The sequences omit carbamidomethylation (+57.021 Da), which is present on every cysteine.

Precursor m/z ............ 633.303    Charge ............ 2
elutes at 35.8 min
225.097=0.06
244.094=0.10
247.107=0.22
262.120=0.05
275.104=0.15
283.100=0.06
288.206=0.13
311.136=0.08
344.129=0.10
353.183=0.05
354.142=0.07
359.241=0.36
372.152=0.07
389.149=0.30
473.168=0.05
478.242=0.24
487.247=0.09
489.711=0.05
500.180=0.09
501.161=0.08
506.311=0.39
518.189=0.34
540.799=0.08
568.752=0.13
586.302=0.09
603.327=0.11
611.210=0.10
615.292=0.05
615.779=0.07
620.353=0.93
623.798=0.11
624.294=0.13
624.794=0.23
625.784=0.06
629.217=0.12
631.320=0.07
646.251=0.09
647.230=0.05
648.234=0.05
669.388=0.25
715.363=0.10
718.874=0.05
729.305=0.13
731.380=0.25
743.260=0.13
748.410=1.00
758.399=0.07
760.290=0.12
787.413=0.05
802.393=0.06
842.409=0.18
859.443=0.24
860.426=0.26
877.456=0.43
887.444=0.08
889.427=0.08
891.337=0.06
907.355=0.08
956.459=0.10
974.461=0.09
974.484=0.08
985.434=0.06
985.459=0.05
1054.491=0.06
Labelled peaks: y2 (288.206) | y3 (359.241) | y4 (506.311) | y5 (620.353) | y6 (748.410) | y7 (877.456) | b2 (275.104) | b3 (389.149) | b4 (518.189) | b5 (646.251) | b6 (760.290) | b7 (907.355) | y5-NH3 (603.327) | y6-NH3 (731.380) | y7-H2O (859.443) | y7-NH3 (860.426) | y8-NH3 (974.461) | y8-H2O++ (487.247) | b4-H2O (500.180) | b4-NH3 (501.161) | b5-NH3 (629.217) | b6-NH3 (743.260) | a2 (247.107) | p-H2O++ (624.294) | p-NH3++ (624.794) | NE internal (244.094) | NF internal (262.120) | NEQ-H2O internal (354.142) | NEQ internal (372.152)
Candidate: [Glu->pyro-Glu]-EYNEQNFAIR, probability 70%

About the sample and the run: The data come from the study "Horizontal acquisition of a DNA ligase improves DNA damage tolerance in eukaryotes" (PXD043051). Source species: Adineta vaga. Sample conditions: material: whole animal soluble protein extract. The digest was prepared with trypsin. MS/MS acquired on timsTOF Pro.